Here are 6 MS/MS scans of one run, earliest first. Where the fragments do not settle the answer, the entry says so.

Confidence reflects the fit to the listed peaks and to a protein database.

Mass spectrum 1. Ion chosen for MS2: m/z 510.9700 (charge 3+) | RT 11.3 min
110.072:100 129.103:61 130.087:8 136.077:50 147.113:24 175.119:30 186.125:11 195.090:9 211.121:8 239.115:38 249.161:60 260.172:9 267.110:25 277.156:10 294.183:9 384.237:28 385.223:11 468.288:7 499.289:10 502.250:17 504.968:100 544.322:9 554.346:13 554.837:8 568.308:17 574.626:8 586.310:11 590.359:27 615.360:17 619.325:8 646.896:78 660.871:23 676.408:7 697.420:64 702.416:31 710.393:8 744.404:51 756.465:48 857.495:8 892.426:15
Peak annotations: 175.119 [y1] | 554.346 [y5] | 384.237 [y7 2+] | 554.837 [y10 2+] | 590.359 [y11 2+] | 646.896 [y12 2+] | 697.420 [y13 2+] | 239.115 [b2] | 211.121 [a2] | 504.968 [p-H2O 3+] | 110.072 [imm. H]
Proposed peptide: HTLAVLEGRPGPKR - 99%
Mass error: +6.0 ppm
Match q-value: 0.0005

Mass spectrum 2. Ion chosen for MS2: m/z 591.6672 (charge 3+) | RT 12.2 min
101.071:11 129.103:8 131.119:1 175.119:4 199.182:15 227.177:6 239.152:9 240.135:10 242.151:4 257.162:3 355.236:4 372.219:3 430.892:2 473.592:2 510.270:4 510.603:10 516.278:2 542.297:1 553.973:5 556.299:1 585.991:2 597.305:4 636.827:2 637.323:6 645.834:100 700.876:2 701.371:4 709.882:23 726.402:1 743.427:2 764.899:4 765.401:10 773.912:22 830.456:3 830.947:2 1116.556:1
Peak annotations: 175.119 [y1] | 743.427 [y7] | 372.219 [y7 2+] | 597.305 [y11 2+] | 645.834 [y12 2+] | 709.882 [y13 2+] | 473.592 [y13 3+] | 773.912 [y14 2+] | 516.278 [y14 3+] | 830.456 [y15 2+] | 553.973 [y15 3+] | 227.177 [b2] | 355.236 [b3] | 556.299 [y5-NH3] | 726.402 [y7-NH3] | 636.827 [y12-H2O 2+] | 637.323 [y12-NH3 2+] | 700.876 [y13-H2O 2+] | 701.371 [y13-NH3 2+] | 764.899 [y14-H2O 2+] | 765.401 [y14-NH3 2+] | 199.182 [a2] | 585.991 [p-NH3 3+] | 242.151 [internal LQ] | 257.162 [internal QK] | 101.071 [imm. Q]
Proposed peptide: LLQKPGTYEGLNAGRR - 90%
Mass error: +5.9 ppm
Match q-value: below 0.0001

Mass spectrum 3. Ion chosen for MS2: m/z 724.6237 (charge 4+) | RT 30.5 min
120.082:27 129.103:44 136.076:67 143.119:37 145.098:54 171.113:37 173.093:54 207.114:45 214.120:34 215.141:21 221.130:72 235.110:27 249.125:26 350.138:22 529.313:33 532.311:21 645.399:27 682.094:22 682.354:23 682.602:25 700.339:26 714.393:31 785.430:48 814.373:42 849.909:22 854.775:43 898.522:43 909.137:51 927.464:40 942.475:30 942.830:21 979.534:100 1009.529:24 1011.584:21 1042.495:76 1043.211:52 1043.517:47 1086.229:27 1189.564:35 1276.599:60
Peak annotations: 529.313 [y4] | 714.393 [y6] | 785.430 [y7] | 898.522 [y8] | 854.775 [y22 3+] | 909.137 [y23 3+] | 171.113 [b2] | 849.909 [b15 2+] | 143.119 [a2] | 350.138 [internal YAD] | 136.076 [imm. Y]
Proposed peptide: VAYADMSNHSRQPLQWLLANAPKER - 90%
Mass error: +1.6 ppm
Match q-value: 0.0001
Likely interfering peptide: TASFDLNDYGFAK [z=2] - 173.093 [b2] | 700.339 [y6] | 814.373 [y7] | 927.464 [y8] | 1042.495 [y9] | 1189.564 [y10] | 1276.599 [y11]

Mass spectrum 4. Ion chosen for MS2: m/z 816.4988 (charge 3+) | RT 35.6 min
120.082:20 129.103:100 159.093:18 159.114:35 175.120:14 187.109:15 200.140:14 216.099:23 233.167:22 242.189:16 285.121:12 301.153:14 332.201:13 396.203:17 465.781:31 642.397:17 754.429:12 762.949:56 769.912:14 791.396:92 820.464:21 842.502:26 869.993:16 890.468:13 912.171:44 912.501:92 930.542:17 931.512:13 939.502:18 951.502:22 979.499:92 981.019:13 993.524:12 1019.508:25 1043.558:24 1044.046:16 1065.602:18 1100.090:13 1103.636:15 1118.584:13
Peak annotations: 175.120 [y1] | 642.397 [y6] | 842.502 [y8] | 820.464 [y15 2+] | 1103.636 [y21 2+] | 242.189 [b2]
Proposed peptide: LKSVGILPKELAENLSITGPVLR - 60%

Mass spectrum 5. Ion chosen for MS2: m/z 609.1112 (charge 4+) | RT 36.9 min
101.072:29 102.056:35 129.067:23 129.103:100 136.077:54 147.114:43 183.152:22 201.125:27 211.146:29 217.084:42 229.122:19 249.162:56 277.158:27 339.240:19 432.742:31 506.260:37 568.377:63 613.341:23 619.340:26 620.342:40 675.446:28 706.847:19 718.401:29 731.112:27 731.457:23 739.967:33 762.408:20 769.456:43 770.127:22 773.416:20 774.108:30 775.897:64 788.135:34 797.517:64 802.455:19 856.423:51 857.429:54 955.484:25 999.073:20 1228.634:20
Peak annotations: 147.114 [y1] | 797.517 [y7] | 568.377 [y10 2+] | 675.446 [y12 2+] | 739.967 [y13 2+] | 788.135 [y21 3+] | 129.067 [b2] | 856.423 [b8] | 955.484 [b9] | 129.103 [y1-H2O] | 731.457 [y13-NH3 2+] | 101.072 [a2] | 339.240 [internal PLK] | 102.056 [imm. E] | 857.429 [b8 M+1]
Proposed peptide: AGDLRVEDVELTPLKPLEVLVK - 90%
Mass error: +10.9 ppm
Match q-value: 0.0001

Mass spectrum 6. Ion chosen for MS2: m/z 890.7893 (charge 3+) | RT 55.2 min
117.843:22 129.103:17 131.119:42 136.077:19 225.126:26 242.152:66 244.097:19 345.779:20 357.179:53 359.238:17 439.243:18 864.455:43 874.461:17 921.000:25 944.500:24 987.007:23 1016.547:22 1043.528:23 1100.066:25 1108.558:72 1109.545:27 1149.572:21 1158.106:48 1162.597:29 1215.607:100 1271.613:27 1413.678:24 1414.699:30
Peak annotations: 944.500 [y8] | 1162.597 [y10] | 1413.678 [y12] | 1043.528 [y18 2+] | 242.152 [b2] | 357.179 [b3] | 225.126 [b2-NH3]
Proposed peptide: LQDVEDMLSLINHFAEEGLMLPR - 90%
Mass error: +10.0 ppm
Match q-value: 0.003

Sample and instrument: Organism(s): Acididesulfobacillus acetoxydans. Sample details: strain: DSM 29876; material: cells; medium: anoxic basal medium with glycerol and yeast extract; time: mid-exponential phase; treatment: sulfate as electron acceptor (20 mM sulfate). Enzyme: trypsin. For these measurements the instrument was Orbitrap Exploris 480 and fragmentation was done by HCD.